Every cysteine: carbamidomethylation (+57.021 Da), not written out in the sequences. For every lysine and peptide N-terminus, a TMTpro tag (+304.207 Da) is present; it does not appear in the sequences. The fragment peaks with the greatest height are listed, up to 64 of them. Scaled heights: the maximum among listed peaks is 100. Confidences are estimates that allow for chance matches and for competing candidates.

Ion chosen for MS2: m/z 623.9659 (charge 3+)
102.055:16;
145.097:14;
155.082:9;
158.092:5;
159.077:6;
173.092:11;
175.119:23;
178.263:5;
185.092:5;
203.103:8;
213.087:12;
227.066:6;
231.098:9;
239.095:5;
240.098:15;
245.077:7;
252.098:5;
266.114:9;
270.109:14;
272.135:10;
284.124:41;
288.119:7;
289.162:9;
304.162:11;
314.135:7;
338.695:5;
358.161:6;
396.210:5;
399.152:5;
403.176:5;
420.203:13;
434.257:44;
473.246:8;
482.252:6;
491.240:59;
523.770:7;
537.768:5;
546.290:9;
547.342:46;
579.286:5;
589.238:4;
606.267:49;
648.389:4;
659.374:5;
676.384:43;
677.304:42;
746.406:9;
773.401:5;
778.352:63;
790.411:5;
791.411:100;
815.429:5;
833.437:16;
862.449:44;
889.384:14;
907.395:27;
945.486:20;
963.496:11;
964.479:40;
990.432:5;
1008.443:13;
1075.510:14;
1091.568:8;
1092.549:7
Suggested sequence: ELEDATETADAMNR (0.99)
Formula: C69[13C]7H125N19[15N]2O31S | Theoretical neutral mass: 1868.8747 Da | Explained intensity: 75% | Backbone bonds with an ion: 13 of 13 | Protein: Myosin-9 (Myh9, Q8VDD5)
Labelled peaks: b4 791.411; y7 778.352; y4 491.240; y5 606.267; b2 547.342; b1 434.257; b5 862.449; b3 676.384; y6 677.304; y8 907.395; y1 175.119; b6-H2O 945.486; imm(E) 102.055; AT-CO internal 145.097; y8-H2O 889.384; DAT-H2O internal 270.109; y9 1008.443; y3 420.203; TE-H2O internal 213.087; AT internal 173.092; b6 963.496; y2-NH3 272.135; TE internal 231.098; AT-H2O internal 155.082; y2 289.162; TE-CO internal 203.103; ED internal 245.077; b7 1092.549; DAT internal 288.119; LED internal 358.161; ED-H2O internal 227.066; b4-H2O 773.401; y9-H2O 990.432; y3-NH3 403.176; y1-NH3 158.092; a3 648.389; y5-NH3 589.238

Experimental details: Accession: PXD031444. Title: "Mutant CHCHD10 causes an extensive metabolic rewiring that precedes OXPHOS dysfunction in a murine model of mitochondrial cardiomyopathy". The specimen is from Mus musculus. Recorded for this sample: material: heart. Digestion was done with trypsin. Instrument and fragmentation method: Orbitrap Fusion Lumos, HCD.